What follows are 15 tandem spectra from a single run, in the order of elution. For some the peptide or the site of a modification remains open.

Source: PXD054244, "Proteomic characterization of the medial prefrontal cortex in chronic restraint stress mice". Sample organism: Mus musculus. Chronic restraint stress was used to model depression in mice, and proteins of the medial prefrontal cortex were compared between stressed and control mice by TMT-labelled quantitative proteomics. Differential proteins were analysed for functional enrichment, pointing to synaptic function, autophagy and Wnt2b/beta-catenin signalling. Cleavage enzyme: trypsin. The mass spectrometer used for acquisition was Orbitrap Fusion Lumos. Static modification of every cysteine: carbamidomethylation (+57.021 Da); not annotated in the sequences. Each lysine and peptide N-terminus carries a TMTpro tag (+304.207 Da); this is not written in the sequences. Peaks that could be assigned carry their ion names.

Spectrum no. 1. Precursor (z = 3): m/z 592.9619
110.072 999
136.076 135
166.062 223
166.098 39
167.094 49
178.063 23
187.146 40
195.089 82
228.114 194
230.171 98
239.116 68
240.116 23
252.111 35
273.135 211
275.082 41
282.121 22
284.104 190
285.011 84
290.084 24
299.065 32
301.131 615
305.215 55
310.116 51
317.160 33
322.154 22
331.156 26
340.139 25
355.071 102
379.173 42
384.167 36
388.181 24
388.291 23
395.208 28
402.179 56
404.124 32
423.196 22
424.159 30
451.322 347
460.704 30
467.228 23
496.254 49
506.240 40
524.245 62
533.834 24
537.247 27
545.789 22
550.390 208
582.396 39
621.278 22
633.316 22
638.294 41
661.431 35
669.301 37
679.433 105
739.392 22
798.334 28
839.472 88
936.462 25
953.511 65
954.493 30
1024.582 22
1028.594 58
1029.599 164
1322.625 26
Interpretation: no reliable match
Precursor neutral mass: 1775.864 Da

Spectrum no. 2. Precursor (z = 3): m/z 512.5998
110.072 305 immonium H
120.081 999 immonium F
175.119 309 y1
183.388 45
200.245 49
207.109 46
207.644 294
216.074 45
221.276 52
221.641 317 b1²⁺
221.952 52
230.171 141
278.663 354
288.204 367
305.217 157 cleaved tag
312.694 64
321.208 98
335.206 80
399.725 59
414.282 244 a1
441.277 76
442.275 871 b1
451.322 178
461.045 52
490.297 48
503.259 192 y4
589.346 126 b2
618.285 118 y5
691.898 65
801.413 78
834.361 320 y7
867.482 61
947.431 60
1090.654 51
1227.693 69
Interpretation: HFISEDAQER - 90%
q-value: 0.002 | Taxon: Mus musculus | Precursor neutral mass: 1534.778 Da

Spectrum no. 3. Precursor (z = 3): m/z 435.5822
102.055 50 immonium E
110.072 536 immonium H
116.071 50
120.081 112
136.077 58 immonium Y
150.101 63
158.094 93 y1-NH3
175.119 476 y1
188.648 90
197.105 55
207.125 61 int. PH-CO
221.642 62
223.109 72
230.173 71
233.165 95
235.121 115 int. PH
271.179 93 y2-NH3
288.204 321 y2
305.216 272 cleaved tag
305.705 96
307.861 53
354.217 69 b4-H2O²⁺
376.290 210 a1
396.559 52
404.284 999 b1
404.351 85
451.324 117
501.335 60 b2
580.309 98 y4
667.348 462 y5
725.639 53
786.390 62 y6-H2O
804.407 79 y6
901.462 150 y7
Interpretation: VPHSYEIR - 95%
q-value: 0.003 | Taxon: Mus musculus | Precursor neutral mass: 1303.725 Da

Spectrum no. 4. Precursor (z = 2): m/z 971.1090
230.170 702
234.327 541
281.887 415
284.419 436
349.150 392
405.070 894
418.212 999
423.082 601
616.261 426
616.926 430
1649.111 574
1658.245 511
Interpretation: unidentified
Precursor neutral mass: 1940.203 Da

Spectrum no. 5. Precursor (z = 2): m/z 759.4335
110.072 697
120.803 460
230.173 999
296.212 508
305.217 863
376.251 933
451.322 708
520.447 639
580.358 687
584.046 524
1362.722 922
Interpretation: unidentified
Precursor neutral mass: 1516.852 Da

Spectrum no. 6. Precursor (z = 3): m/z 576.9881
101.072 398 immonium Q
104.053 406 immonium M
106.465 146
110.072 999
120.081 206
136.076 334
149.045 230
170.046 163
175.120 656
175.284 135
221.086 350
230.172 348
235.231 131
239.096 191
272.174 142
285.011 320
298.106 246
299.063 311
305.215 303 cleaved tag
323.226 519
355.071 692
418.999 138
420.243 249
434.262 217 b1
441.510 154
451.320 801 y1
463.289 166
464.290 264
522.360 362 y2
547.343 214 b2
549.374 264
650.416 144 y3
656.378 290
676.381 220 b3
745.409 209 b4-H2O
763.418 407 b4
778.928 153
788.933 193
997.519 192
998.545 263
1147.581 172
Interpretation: ELESMGQQAK - 98%
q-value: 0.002 | Taxon: Mus musculus | Precursor neutral mass: 1727.942 Da

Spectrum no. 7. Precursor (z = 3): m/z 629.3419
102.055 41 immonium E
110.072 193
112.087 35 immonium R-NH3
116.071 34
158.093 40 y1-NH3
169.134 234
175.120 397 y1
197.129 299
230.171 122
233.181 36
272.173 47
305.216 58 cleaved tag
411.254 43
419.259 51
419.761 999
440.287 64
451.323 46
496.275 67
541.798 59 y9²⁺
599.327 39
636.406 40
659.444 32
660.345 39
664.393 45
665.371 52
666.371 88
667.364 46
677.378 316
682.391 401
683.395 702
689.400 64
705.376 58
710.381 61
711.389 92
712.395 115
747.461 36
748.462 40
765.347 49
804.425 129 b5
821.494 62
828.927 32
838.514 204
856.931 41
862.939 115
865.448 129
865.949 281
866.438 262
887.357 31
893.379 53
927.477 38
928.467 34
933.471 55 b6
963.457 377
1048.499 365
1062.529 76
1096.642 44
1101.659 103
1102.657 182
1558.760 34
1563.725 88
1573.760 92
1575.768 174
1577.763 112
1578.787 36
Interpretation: M(ox)APPSEETPLIPQR - 35%
Precursor neutral mass: 1885.004 Da

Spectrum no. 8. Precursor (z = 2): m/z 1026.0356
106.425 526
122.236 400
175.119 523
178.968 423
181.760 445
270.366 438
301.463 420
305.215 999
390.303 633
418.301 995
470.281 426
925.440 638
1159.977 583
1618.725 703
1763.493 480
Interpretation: no peptide assigned
Precursor neutral mass: 2050.057 Da

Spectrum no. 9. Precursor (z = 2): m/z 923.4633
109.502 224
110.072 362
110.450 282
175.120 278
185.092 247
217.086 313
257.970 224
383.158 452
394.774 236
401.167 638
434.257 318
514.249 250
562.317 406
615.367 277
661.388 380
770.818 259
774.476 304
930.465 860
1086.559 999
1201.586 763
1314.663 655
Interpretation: no peptide assigned
Precursor neutral mass: 1844.912 Da

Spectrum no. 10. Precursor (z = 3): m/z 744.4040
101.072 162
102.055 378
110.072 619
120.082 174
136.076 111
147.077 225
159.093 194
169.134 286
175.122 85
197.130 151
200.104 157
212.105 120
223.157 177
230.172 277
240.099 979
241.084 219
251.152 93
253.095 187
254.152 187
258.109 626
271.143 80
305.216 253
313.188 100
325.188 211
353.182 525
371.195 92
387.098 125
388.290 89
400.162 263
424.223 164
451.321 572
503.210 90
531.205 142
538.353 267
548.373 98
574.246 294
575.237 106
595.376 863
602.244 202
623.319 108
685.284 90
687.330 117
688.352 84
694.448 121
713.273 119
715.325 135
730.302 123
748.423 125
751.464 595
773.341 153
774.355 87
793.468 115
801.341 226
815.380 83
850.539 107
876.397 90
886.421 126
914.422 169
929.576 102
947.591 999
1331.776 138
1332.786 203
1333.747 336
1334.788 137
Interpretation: unidentified
Precursor neutral mass: 2230.190 Da

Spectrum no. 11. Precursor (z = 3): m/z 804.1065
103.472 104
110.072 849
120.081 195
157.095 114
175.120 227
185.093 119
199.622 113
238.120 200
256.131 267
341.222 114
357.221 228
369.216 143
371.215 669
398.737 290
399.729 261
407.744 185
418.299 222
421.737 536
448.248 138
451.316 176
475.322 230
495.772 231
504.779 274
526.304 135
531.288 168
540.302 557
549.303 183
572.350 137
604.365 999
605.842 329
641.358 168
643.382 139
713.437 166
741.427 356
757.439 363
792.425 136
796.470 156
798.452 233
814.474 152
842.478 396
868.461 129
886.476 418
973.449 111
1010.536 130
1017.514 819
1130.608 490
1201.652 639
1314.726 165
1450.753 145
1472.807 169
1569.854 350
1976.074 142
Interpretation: unidentified
Precursor neutral mass: 2409.298 Da

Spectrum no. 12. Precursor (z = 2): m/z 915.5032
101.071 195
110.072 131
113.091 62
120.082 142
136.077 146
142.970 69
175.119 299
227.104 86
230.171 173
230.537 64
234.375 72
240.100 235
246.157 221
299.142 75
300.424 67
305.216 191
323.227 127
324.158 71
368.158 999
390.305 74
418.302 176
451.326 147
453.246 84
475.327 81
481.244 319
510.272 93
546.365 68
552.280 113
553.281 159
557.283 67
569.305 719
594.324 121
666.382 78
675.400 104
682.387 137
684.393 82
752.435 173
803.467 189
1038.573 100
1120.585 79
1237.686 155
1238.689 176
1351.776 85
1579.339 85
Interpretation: no confident match
Precursor neutral mass: 1828.992 Da

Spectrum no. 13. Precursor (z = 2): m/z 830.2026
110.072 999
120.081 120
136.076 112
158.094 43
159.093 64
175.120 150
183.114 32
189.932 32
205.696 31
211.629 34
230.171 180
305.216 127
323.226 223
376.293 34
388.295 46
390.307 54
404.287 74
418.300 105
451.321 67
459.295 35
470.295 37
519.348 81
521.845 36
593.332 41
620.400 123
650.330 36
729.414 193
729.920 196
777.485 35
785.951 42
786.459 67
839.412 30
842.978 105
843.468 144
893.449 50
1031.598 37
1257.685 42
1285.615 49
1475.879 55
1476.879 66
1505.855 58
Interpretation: no peptide assigned
Precursor neutral mass: 1658.391 Da

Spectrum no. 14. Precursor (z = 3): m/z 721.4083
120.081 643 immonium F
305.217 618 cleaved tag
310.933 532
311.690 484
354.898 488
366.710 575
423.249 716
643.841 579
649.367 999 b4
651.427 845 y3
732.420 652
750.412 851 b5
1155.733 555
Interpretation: GMGVTLEAFTEASLK - 40%
Precursor neutral mass: 2161.203 Da

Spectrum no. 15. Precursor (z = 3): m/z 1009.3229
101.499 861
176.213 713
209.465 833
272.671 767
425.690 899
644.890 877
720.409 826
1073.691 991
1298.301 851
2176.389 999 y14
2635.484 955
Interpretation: LKALVPFLPQSRKPSK - 60%
Precursor neutral mass: 3024.947 Da